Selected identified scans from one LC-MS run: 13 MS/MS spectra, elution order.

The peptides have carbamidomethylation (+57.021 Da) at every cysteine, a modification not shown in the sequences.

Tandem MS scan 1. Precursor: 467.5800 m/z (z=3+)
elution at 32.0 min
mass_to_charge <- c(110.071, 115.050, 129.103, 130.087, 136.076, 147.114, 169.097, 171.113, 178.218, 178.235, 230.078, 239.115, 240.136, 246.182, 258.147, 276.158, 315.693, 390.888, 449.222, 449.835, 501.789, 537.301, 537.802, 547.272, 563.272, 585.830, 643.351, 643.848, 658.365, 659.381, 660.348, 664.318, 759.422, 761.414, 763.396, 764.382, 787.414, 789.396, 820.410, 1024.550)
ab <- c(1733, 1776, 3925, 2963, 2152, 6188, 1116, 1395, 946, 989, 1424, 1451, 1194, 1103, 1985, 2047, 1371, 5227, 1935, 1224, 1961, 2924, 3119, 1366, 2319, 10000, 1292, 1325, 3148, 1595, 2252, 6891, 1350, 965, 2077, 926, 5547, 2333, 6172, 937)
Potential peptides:
  GGDPALIRESQEK selected as M+1 - confident
Calculated mass: 1398.7103 Da
Matched intensity: 48%
Residues the ladder does not order: L6-Q11
Assignments: 115.050 [b2+], 129.103 [y1-H2O+], 130.087 [y1-NH3+], 147.114 [y1+], 230.078 [b3+], 258.147 [y2-H2O+], 276.158 [y2+], 390.888 [y10+++], 501.789 [y8++], 537.301 [y9++], 537.802 [y9++ 13C], 585.830 [y10++], 643.351 [y11++], 643.848 [y11++ 13C], 763.396 [b8-NH3+]

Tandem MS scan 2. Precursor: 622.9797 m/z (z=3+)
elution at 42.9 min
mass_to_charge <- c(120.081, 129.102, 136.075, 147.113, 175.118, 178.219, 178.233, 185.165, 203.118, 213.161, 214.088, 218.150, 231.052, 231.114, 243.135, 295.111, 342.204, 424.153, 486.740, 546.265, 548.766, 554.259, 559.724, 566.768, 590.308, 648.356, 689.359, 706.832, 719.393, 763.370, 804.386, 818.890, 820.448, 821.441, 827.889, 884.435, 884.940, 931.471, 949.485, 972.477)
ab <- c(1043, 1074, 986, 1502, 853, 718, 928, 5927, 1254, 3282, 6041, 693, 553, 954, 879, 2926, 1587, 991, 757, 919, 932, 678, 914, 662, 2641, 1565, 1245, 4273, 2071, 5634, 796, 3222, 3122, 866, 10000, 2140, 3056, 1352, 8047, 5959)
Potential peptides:
  VLELSESHPAN(+0.98)GEQTVR - confident
Calculated mass: 1865.9119 Da
Matched intensity: 54%
Residues the ladder does not order: S5-H8, P9-A10, G12-V16
Assignments: 175.118 [y1+], 185.165 [a2+], 213.161 [b2+], 243.135 [internal LE], 342.204 [b3+], 486.740 [y9++], 546.265 [y10-H2O++], 689.359 [y6+], 706.832 [y13++], 763.370 [y14++], 804.386 [y7+], 818.890 [y15-H2O++], 827.889 [y15++], 884.435 [y16++], 884.940 [y16++ 13C], 972.477 [y9+]

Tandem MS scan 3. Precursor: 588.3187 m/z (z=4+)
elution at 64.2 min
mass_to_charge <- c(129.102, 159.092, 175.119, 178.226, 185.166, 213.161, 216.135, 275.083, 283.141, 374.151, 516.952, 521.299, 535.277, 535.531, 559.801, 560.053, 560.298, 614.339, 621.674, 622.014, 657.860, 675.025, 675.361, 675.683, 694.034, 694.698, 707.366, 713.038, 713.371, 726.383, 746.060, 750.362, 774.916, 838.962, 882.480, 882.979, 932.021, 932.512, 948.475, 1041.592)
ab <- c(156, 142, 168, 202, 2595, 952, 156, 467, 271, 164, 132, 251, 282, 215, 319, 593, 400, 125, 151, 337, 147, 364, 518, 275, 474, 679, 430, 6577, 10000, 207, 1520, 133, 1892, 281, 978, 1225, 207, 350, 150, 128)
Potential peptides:
  IVGGCVSKPHSWPWQVSLRR selected as M+1 - confident
Calculated mass: 2348.2324 Da
Matched intensity: 90%
Residues the ladder does not order: P13-R19
Assignments: 159.092 [W immonium], 175.119 [y1+], 185.166 [a2+], 213.161 [b2+], 216.135 [internal SK], 275.083 [internal GGC], 374.151 [internal VGGC], 516.952 [y12+++], 521.299 [y8++], 559.801 [y19++++], 560.053 [y19++++ 13C], 614.339 [y9++], 621.674 [y15+++], 622.014 [y15+++ 13C], 657.860 [y10++], 675.025 [y16+++], 675.361 [y16+++ 13C], 694.034 [y17+++], 713.038 [y18+++], 713.371 [y18+++ 13C], 726.383 [y11++], 746.060 [y19+++], 774.916 [y12++], 838.962 [y13++], 882.480 [y14++], 882.979 [y14++ 13C], 932.021 [y15++], 1041.592 [y8+]

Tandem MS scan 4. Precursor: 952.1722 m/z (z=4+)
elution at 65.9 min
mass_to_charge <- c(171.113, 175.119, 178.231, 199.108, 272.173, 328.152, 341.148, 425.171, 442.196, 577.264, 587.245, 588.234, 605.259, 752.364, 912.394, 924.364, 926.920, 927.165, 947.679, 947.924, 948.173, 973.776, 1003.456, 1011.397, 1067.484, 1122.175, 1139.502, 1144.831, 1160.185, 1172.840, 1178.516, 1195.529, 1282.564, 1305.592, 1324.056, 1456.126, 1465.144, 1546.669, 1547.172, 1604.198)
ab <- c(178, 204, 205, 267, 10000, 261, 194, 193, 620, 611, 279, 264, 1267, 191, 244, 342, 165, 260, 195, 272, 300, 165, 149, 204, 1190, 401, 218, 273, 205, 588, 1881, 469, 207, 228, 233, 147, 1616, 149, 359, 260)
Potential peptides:
  TPENYPNAGLTMNYCRNPDADKSPWCYTTDPR selected as M+1 - probable
Calculated mass: 3803.6403 Da
Matched intensity: 78%
Residues the ladder does not order: T1-P2, P6-T11, M12-K22, P24-W25, Y27-D30
Assignments: 171.113 [a2+], 175.119 [y1+], 199.108 [b2+], 272.173 [y2+], 328.152 [b3+], 341.148 [internal PEN], 425.171 [b4-NH3+], 442.196 [b4+], 577.264 [a5+], 587.245 [b5-H2O+], 588.234 [b5-NH3+], 605.259 [b5+], 752.364 [y6+], 912.394 [y7+], 947.679 [p-NH3++++], 947.924 [p-NH3++++ 13C], 948.173 [p-NH3++++ 13C2], 1067.484 [y27+++], 1178.516 [b30+++], 1195.529 [y9+], 1282.564 [y10+], 1305.592 [b23++], 1324.056 [y21++]

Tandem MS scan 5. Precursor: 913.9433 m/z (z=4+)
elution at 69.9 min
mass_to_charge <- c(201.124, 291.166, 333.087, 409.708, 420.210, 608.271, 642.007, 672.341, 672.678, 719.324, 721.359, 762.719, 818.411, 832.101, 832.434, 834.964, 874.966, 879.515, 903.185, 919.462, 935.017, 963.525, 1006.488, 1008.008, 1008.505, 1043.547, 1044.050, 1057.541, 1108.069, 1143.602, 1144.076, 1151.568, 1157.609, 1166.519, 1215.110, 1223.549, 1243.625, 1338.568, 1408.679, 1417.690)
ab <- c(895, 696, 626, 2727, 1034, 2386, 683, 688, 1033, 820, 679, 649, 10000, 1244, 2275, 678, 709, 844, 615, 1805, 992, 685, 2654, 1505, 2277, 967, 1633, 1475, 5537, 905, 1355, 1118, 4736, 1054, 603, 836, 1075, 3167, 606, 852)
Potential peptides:
  ISPTGSYNKPALRLELQGCEVN(+0.98)GCSTPLGMESGK selected as M+1 - probable
Calculated mass: 3650.7379 Da
Matched intensity: 72%
Residues the ladder does not order: I1-S2, P3-Q17, G29-M30, S32-K34
Assignments: 201.124 [b2+], 291.166 [y3+], 333.087 [internal N(+0.98)GC], 409.708 [y8++], 420.210 [y4+], 608.271 [y6+], 719.324 [y14++], 721.359 [y7+], 818.411 [y8+], 919.462 [y9+], 935.017 [b17++], 963.525 [b18++], 1006.488 [y10+], 1043.547 [b19++], 1044.050 [b19++ 13C], 1108.069 [b20++], 1157.609 [b21++], 1166.519 [y11+], 1215.110 [b22++], 1223.549 [y12+], 1243.625 [b23++], 1338.568 [y13+], 1408.679 [b26-H2O++], 1417.690 [b26++]

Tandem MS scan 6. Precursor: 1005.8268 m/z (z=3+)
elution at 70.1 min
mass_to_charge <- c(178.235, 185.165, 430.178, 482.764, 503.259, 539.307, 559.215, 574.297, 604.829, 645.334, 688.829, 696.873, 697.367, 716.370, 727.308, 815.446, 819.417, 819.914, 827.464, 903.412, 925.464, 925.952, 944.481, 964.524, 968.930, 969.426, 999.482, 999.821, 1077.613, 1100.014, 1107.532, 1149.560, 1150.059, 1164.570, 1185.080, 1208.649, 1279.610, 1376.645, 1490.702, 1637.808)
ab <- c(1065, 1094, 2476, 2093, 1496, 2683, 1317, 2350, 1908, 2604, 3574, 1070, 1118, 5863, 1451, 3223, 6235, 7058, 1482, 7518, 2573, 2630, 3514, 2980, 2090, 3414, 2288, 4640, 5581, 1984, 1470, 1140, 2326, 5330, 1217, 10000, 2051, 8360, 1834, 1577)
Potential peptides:
  LVEDTRIHIMPSMNPDGYEVAAAAQER selected as M+2 - confident
Calculated mass: 3012.4433 Da
Matched intensity: 94%
Residues the ladder does not order: L1-I7, P11-S12, A24-R27
Assignments: 185.165 [a2+], 430.178 [internal PSMN], 482.764 [b8++], 503.259 [y4+], 539.307 [b9++], 574.297 [y5+], 604.829 [b10++], 645.334 [y6+], 688.829 [y13++], 696.873 [b12++], 716.370 [y7+], 815.446 [y8+], 819.417 [b14++], 819.914 [b14++ 13C], 827.464 [b7+], 903.412 [y17++], 925.464 [b16++], 944.481 [y9+], 964.524 [b8+], 968.930 [y18++], 969.426 [y18++ 13C], 999.482 [p-NH3+++], 999.821 [p-NH3+++ 13C], 1077.613 [b9+], 1100.014 [b19++], 1107.532 [y10+], 1149.560 [b20++], 1150.059 [b20++ 13C], 1164.570 [y11+], 1185.080 [b21++], 1208.649 [b10+], 1279.610 [y12+], 1376.645 [y13+], 1490.702 [y14+], 1637.808 [b14+]

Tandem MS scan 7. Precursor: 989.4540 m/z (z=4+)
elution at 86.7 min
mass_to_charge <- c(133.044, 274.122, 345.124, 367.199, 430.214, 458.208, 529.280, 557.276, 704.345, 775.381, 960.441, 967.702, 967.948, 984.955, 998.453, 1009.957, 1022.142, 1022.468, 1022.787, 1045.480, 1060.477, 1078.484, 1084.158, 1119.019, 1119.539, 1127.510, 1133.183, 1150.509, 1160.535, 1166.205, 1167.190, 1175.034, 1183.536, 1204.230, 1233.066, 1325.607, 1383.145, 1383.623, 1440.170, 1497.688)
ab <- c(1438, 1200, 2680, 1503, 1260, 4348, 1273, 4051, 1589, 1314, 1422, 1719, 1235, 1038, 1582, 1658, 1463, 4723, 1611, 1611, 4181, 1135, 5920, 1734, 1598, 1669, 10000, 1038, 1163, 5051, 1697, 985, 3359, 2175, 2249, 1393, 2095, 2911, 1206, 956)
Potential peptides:
  SPCIVFADADLDNAVEFAHQGVFYHQGQCCIAASR selected as M+1 - probable
Calculated mass: 3952.7720 Da
Matched intensity: 76%
Residues the ladder does not order: S1-C3, D10-L11, N13-A14, H19-H25, G27-R35
Assignments: 133.044 [C(cam) immonium], 274.122 [internal CI], 345.124 [b3+], 430.214 [a4+], 458.208 [b4+], 529.280 [a5+], 557.276 [b5+], 704.345 [b6+], 775.381 [b7+], 984.955 [p-NH3++++], 998.453 [y26+++], 1009.957 [y17++], 1022.142 [y27+++], 1022.468 [y9+], 1045.480 [y18++], 1060.477 [y28+++], 1084.158 [y29+++], 1119.019 [y19++], 1133.183 [y30+++], 1150.509 [y10+], 1166.205 [y31+++], 1175.034 [y20-NH3++], 1183.536 [y20++], 1233.066 [y21++], 1325.607 [y23++], 1383.145 [y24++]

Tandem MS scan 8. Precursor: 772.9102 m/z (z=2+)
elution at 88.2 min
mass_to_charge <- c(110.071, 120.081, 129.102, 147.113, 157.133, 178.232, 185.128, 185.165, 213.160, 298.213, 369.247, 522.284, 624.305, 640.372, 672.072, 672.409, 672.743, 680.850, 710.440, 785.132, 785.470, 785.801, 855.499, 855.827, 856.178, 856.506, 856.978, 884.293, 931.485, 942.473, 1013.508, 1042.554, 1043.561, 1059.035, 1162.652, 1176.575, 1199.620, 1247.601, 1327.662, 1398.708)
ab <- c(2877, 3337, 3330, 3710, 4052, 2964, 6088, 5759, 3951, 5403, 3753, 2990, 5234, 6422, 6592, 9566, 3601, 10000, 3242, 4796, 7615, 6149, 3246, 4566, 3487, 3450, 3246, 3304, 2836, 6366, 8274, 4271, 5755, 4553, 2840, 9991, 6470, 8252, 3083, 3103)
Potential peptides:
  ALLAYAFALAGDQAK with a sodium ion in place of a proton (+21.982 Da) (unlocalised) - probable
Assignments: 120.081 [F immonium], 129.102 [y1-H2O+], 147.113 [y1+], 157.133 [a2+], 185.128 [b2+], 298.213 [b3+], 369.247 [b4+], 624.305 [y12++], 680.850 [y13++], 942.473 [y9+], 1013.508 [y10+], 1176.575 [y11+], 1199.620 [b12+], 1247.601 [y12+], 1327.662 [b13+], 1398.708 [b14+]

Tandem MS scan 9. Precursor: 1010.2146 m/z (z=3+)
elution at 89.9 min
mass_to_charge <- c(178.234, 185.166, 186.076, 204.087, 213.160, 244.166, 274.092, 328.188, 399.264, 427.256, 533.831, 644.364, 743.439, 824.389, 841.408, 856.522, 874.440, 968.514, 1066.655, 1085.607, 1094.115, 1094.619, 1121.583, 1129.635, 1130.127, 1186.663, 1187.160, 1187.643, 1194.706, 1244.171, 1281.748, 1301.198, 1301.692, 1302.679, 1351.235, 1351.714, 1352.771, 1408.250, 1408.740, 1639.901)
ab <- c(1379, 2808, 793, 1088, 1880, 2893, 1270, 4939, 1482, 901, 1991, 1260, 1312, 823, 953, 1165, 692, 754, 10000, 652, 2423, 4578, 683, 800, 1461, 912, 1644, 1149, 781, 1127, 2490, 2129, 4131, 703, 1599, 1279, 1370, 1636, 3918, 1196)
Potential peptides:
  VLDVNDNAPSIHITWASQPLLVSEALPK selected as M+1 - confident
Calculated mass: 3026.6077 Da
Matched intensity: 83%
Residues the ladder does not order: V1-L2, P9-I13, T14-A16, P19-L20, S23-L26, P27-K28
Assignments: 185.166 [a2+], 213.160 [b2+], 244.166 [y2+], 328.188 [b3+], 399.264 [a4+], 427.256 [b4+], 533.831 [y10++], 644.364 [y6+], 743.439 [y7+], 824.389 [b8-NH3+], 841.408 [b8+], 856.522 [y8+], 1066.655 [y10+], 1085.607 [y20-NH3++], 1094.115 [y20++], 1094.619 [y20++ 13C], 1129.635 [y21++], 1130.127 [y21++ 13C], 1186.663 [y22++], 1187.160 [y22++ 13C], 1194.706 [y11+], 1244.171 [y23++], 1281.748 [y12+], 1301.198 [y24++], 1301.692 [y24++ 13C], 1408.250 [y26++], 1408.740 [y26++ 13C], 1639.901 [y15+]

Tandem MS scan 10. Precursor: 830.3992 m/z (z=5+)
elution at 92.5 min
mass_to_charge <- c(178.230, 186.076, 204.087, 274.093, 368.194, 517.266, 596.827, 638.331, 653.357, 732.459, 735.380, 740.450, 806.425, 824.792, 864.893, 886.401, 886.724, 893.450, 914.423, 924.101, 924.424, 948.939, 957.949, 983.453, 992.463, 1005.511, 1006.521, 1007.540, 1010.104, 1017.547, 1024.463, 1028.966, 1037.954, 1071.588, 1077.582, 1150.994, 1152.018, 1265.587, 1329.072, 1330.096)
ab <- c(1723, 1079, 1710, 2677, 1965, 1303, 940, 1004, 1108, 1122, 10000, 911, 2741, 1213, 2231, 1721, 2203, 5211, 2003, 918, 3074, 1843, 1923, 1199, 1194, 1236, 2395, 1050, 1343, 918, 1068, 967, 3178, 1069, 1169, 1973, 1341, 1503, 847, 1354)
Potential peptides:
  LM(+15.99)VESHHSLRDDYEVSCPELDQLVEAALSAPGVYGSR selected as M+2 - probable
Calculated mass: 4144.9470 Da
Matched intensity: 59%
Residues the ladder does not order: L1-E14, P18-E19, L20-Q22, V24-A26, G32-R37
Assignments: 368.194 [y7++], 638.331 [y6+], 735.380 [y7+], 806.425 [y8+], 864.893 [b14++], 886.401 [b22+++], 893.450 [y9+], 914.423 [b15++], 924.101 [b23+++], 948.939 [b16-H2O++], 957.949 [b16++], 1006.521 [y10+], 1028.966 [b17-H2O++], 1037.954 [b17++], 1077.582 [y11+], 1150.994 [b19++], 1265.587 [y24-NH3++], 1329.072 [b22++]

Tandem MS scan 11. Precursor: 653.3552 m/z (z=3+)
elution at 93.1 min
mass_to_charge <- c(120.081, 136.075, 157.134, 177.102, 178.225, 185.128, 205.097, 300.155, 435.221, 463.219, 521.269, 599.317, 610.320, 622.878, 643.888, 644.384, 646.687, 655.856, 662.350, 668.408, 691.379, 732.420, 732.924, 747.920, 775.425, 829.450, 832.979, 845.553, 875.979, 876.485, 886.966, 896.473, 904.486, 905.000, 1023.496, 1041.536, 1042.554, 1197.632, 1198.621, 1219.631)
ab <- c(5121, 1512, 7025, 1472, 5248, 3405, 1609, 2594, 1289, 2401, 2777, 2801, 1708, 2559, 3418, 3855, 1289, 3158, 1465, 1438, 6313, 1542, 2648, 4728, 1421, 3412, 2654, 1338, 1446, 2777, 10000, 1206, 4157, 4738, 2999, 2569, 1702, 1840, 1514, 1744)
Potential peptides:
  ALDYLAIGVHELASISER selected as M+1 - confident
Calculated mass: 1956.0316 Da
Matched intensity: 53%
Residues the ladder does not order: A1-L2, G8-V9, A13-R18
Assignments: 136.075 [Y immonium], 157.134 [a2+], 185.128 [b2+], 300.155 [b3+], 463.219 [b4+], 521.269 [y9++], 599.317 [y11++], 655.856 [y12++], 662.350 [y6+], 691.379 [y13++], 747.920 [y14++], 775.425 [y7+], 829.450 [y15++], 886.966 [y16++], 904.486 [y8+], 1041.536 [y9+], 1197.632 [y11+]

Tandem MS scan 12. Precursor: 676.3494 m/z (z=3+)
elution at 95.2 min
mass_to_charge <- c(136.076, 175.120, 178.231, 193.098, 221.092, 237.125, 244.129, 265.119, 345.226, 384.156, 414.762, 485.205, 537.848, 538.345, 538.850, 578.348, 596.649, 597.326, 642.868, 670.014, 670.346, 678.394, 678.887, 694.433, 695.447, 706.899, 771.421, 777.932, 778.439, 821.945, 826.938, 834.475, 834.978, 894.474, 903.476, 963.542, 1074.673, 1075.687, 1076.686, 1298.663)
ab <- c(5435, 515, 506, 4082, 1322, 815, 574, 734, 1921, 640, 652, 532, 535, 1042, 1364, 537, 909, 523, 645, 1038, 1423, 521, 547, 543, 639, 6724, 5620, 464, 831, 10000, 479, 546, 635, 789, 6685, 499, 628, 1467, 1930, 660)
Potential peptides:
  GYYTEGAELVDRVLDAVR selected as M+1 - confident
Calculated mass: 2025.0167 Da
Matched intensity: 77%
Residues the ladder does not order: G1-Y2, L9-D11, R12-D15, A16-V17
Assignments: 136.076 [Y immonium], 175.120 [y1+], 193.098 [a2+], 221.092 [b2+], 237.125 [internal YT-CO], 265.119 [internal YT], 345.226 [y3+], 384.156 [b3+], 414.762 [y7++], 485.205 [b4+], 578.348 [y10++], 642.868 [y11++], 670.014 [p-H2O+++], 670.346 [p-NH3+++], 678.394 [y12++], 706.899 [y13++], 771.421 [y14++], 821.945 [y15++], 894.474 [y16-H2O++], 903.476 [y16++]

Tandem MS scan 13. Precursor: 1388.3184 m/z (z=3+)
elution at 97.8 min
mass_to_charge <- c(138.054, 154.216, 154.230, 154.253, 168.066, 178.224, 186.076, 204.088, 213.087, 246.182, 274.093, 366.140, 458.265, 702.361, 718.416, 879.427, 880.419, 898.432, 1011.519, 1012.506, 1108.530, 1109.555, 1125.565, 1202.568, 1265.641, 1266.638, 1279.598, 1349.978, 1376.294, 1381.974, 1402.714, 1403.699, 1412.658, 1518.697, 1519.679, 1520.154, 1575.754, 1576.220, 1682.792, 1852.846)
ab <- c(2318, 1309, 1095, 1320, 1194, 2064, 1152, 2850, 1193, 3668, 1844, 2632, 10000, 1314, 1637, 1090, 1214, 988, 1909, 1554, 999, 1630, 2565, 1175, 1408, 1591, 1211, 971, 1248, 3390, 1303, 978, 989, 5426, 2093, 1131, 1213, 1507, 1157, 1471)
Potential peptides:
  IPDPSTWTLNPDASYVYYCAN(+0.98)ETVHGVEFDFIPDVK selected as M+2 - probable
Calculated mass: 4159.9037 Da
Matched intensity: 56%
Residues the ladder does not order: I1-W7, P11-D12, A13-V16, Y17-V24, G26-V27, E28-D30, F31-I32, P33-D34, V35-K36
Assignments: 213.087 [internal PD], 246.182 [y2+], 458.265 [y4+], 718.416 [y6+], 880.419 [b8-H2O+], 898.432 [b8+], 1011.519 [b9+], 1108.530 [b10-NH3+], 1109.555 [y9+], 1125.565 [b10+], 1202.568 [y20++], 1265.641 [y11+], 1266.638 [y11+ 13C], 1381.974 [p-NH3+++], 1402.714 [y12+], 1412.658 [y24++], 1518.697 [y26++], 1682.792 [y29++]

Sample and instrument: Proteins were cut into peptides with trypsin. Instrument: Orbitrap Fusion Lumos (fragmentation by HCD).